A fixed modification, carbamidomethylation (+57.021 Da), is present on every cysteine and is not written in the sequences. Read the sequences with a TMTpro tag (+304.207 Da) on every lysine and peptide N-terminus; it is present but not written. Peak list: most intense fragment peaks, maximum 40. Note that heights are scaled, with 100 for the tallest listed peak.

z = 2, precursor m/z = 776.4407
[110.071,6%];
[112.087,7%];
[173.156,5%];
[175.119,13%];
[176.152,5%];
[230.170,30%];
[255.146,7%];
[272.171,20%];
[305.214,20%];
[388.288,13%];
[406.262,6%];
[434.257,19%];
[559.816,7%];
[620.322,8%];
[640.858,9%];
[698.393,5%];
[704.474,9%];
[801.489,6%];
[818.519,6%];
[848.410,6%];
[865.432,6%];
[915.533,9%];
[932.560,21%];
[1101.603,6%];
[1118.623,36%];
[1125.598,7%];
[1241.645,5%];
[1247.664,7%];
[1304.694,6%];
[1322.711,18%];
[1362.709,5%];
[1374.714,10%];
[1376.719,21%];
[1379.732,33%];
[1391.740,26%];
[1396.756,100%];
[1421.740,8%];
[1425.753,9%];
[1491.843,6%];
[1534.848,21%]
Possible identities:
- EGENNKPR | high
Modifications: only the fixed ones | Molecular formula: C53[13C]14H112N16[15N]4O21 | Calculated monoisotopic mass: 1550.8662 Da | Error: +0.4 ppm | Explained intensity: 38% | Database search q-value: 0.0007 | Protein match: Chromobox protein homolog 5 (CBX5, P45973) | Position in protein: 75-82 | Precursor neutral mass: 1550.867 Da | Stretches of unproven order: G2-E3
Peak assignments:
[110.071,6%] ?;
[112.087,7%] imm(R-NH3);
[173.156,5%] ?;
[175.119,13%] y1;
[176.152,5%] ?;
[230.170,30%] ?;
[255.146,7%] y2-NH3;
[272.171,20%] y2;
[305.214,20%] whole tag;
[388.288,13%] ?;
[406.262,6%] a1;
[434.257,19%] b1;
[559.816,7%] y7 2+;
[620.322,8%] b3;
[640.858,9%] b6 2+;
[698.393,5%] ?;
[704.474,9%] y3;
[801.489,6%] y4-NH3;
[818.519,6%] y4;
[848.410,6%] b5;
[865.432,6%] ?;
[915.533,9%] y5-NH3;
[932.560,21%] y5;
[1101.603,6%] y7-NH3;
[1118.623,36%] y7;
[1125.598,7%] ?;
[1241.645,5%] ?;
[1247.664,7%] ?;
[1304.694,6%] ?;
[1322.711,18%] ?;
[1362.709,5%] ?;
[1374.714,10%] ?;
[1376.719,21%] ?;
[1379.732,33%] ?;
[1391.740,26%] ?;
[1396.756,100%] ?;
[1421.740,8%] ?;
[1425.753,9%] ?;
[1491.843,6%] ?;
[1534.848,21%] ?

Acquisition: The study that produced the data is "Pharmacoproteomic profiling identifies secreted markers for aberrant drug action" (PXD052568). Species sampled: Homo sapiens. Sample details: strain: HepaRG. Peptides were produced with trypsin as the protease.